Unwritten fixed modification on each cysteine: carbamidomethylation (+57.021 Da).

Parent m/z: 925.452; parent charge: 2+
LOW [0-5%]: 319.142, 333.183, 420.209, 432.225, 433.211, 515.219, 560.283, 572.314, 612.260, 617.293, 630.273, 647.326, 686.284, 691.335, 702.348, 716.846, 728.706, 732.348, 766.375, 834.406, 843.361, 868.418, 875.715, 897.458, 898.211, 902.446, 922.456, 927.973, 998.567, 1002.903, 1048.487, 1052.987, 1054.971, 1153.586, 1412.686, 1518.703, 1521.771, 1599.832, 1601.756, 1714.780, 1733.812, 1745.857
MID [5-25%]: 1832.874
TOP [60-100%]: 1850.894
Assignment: NGFIQSLKDDPSQSTNV
How sure: strong
Chemical formula: C78H124N22O30
Explained intensity: 12%
From protein: Immunoglobulin G-binding protein A (spa, P38507)
Taxon: Staphylococcus aureus
Specificity: one end was not made by the enzyme
Order taken from the database: G2-F3, L7-D10, P11-Q13, T15-V17
Peaks accounted for: y3 (333.183) | y4 (420.209) | y7 (732.348) | y14^2+ (766.375) | y16^2+ (868.418) | b3 (319.142) | b4 (432.225) | b5 (560.283) | b6 (647.326) | y6-18 (617.293) | b13-18 (1412.686) | b15-17 (1601.756) | b16-18 (1714.780)

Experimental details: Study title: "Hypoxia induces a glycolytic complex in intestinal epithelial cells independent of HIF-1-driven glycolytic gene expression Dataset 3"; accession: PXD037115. Sample origin: Homo sapiens. Conditions of this sample: strain: Caco-2; material: cells. The protease here was trypsin. Measurements were performed with Q Exactive as the instrument. Peaks come from MaxQuant's processed lists, in which most multiply charged fragments are given as 1+.